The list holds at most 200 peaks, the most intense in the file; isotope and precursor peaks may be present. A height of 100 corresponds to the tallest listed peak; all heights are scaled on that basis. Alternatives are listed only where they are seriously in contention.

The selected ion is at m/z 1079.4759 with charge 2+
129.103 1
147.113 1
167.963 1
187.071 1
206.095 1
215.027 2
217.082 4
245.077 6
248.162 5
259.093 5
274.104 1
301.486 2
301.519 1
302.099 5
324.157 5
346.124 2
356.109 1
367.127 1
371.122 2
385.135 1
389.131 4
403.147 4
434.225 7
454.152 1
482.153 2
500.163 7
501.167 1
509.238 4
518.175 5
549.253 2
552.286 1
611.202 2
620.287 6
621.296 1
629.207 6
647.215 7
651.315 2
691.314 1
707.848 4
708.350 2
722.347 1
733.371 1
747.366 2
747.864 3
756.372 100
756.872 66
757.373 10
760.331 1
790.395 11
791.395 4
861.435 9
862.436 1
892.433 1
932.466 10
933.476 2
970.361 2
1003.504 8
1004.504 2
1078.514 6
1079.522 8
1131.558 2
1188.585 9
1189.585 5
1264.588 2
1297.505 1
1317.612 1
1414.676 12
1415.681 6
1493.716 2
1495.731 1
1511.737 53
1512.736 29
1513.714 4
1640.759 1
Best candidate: DEGSEEPPEGQAAAGLAN(deam)GETK - very high
Molecular formula: C87H136N24O40; Error: +1.2 ppm; Backbone bonds with an ion: 19 of 21; Source protein: Thioredoxin related transmembrane protein 2 (TMX2, A0A1L1RNA9); Residues: 302-323; Species: Gallus gallus; Observed mass: 2156.937 Da; Residues the ladder does not order: D1-E2, G19-E20
Peak identities: 129.10 is y1-H2O; 147.11 is y1; 187.07 is int EG; 217.08 is a2; 245.08 is b2; 248.16 is y2; 259.09 is int EE; 274.10 is a3; 302.10 is b3; 324.16 is int EPP; 346.12 is int SEE; 371.12 is b4-H2O; 389.13 is b4; 403.15 is int EGSE; 434.23 is y4; 500.16 is b5-H2O; 501.17 is b5-H2O isotope; 509.24 is int PPEGQ; 518.18 is b5; 549.25 is y5; 620.29 is y6; 621.30 is y6 isotope; 629.21 is b6-H2O; 647.22 is b6; 707.85 is y15^2; 708.35 is y15^2 isotope; 733.37 is y7; 747.37 is y16-H2O^2; 747.86 is y16-NH3^2; 756.37 is y16^2; 756.87 is y16^2 isotope; 757.37 is y16^2 2nd isotope; 790.40 is y8; 791.40 is y8 isotope; 861.44 is y9; 862.44 is y9 isotope; 932.47 is y10; 933.48 is y10 isotope; 970.36 is b9; 1003.50 is y11; 1004.50 is y11 isotope; 1131.56 is y12; 1188.59 is y13; 1189.59 is y13 isotope; 1297.51 is b13; 1317.61 is y14; 1414.68 is y15; 1415.68 is y15 isotope; 1493.72 is y16-H2O; 1511.74 is y16; 1512.74 is y16 isotope; 1640.76 is y17

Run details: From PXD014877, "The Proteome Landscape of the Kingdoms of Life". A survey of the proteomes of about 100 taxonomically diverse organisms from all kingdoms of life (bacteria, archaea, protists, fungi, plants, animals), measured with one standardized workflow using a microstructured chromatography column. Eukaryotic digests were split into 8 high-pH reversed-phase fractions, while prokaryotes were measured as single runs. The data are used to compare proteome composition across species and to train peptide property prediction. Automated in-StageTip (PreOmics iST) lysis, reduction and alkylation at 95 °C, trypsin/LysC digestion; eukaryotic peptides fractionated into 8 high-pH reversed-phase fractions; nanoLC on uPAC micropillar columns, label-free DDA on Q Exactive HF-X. Sample conditions: organism: Gallus gallus; fraction: high-pH fraction 7. Enzymatic digestion was performed using trypsin. Fragmentation type: HCD.